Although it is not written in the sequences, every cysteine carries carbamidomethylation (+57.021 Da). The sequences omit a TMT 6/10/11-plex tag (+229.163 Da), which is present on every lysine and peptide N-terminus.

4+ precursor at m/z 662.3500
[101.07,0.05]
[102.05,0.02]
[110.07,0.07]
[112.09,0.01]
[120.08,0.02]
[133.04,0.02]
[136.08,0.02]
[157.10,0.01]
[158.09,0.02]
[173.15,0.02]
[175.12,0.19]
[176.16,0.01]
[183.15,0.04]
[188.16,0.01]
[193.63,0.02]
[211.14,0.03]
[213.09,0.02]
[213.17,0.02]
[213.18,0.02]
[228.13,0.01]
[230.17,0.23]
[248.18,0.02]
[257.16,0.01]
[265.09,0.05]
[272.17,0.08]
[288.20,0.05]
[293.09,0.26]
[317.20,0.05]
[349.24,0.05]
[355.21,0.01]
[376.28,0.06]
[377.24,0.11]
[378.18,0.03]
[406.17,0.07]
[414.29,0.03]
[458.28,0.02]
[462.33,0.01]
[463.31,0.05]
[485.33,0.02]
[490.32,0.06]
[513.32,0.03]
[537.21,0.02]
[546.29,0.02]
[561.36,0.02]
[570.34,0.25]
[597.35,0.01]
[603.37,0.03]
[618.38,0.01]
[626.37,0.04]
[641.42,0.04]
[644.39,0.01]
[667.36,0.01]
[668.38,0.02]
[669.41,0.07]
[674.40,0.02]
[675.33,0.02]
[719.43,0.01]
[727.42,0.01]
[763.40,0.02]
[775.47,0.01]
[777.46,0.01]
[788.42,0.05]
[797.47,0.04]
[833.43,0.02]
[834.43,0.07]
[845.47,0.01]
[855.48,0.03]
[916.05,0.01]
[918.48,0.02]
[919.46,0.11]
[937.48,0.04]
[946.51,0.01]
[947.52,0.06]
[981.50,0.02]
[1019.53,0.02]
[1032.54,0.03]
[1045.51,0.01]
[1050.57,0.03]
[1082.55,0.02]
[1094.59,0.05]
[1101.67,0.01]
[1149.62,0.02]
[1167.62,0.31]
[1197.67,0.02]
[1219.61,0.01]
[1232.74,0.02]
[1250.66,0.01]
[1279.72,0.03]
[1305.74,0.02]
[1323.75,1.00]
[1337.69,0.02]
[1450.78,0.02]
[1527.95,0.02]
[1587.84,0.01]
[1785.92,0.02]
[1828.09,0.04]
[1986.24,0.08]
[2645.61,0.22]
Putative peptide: SPVGVQPILNEHTFCAGM[Oxidation]SK
Posterior probability: 0.90
PTMs: oxidation on M18
Explained intensity: 24%
Backbone bonds with an ion: 9 of 19
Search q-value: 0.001
Organism: Homo sapiens
Peak labels: b4 570.34; cleaved tag 230.17; imm H 110.07; b5 669.41; y6-CH4SO 834.43; y1 376.28; y2 463.31; imm Q 101.07; b1 317.20; a5 641.42; b6 797.47; b3 513.32; y4-CH4SO 603.37; b16-H2O^2+ 981.50; imm E 102.05; y5-CH4SO 674.40; imm F 120.08; y8-CH4SO 1082.55; imm C(cam) 133.04; a3 485.33; y14-CH4SO 1785.92; y4 667.36; y9-CH4SO 1219.61; y7 1045.51

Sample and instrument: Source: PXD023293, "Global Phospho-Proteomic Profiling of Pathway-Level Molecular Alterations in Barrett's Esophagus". The analysed material came from Homo sapiens. Experimental condition: material: esophageal biopsy; multiplexed: Barrett's esophagus, paired adjacent normal and non-Barrett's control biopsies. Cleaved with trypsin. The peptides were measured on Q Exactive HF-X. Processing: isotope clusters collapsed and converted to charge 1; other peaks left as measured.